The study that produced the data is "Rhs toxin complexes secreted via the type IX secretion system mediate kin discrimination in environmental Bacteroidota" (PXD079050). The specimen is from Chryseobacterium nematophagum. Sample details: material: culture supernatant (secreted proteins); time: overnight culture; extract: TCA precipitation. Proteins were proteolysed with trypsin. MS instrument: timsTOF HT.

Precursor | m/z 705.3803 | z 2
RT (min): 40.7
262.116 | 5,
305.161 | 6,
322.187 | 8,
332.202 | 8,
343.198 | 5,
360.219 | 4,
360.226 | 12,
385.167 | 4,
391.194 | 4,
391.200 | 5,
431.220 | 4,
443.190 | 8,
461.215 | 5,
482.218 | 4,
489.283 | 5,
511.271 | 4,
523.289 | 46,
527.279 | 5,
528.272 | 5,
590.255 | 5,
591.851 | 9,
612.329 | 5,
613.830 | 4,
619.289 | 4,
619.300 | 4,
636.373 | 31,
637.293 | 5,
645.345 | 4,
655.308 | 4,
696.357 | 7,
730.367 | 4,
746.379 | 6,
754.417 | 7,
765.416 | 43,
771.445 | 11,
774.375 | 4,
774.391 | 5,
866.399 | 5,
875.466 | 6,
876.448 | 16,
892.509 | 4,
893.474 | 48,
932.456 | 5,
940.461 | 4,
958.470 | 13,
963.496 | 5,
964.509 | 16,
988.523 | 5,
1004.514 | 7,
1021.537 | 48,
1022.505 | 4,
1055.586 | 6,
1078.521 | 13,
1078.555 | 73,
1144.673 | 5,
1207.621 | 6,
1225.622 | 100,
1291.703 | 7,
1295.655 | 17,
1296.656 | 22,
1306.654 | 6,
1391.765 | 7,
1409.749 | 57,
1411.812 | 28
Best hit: LAFGGAQELYNVK (very high, 99%)
Chemical formula: C65H100N16O19
Error: +7.8 ppm
Matched intensity: 67%
Cleavages seen: 10 of 12
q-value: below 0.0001
Protein's organism: Chryseobacterium nematophagum
Fragment ions:
360.226 y3
523.289 y4
636.373 y5
765.416 y6
893.474 y7
964.509 y8
1021.537 y9
511.271 y9^2
1078.555 y10
1225.622 y11
1296.656 y12
332.202 b3
645.345 b7
774.375 b8
343.198 y3-17
875.466 y7-18
876.448 y7-17
1004.514 y9-17
1207.621 y11-18
1409.749 prec
391.200 internal LYN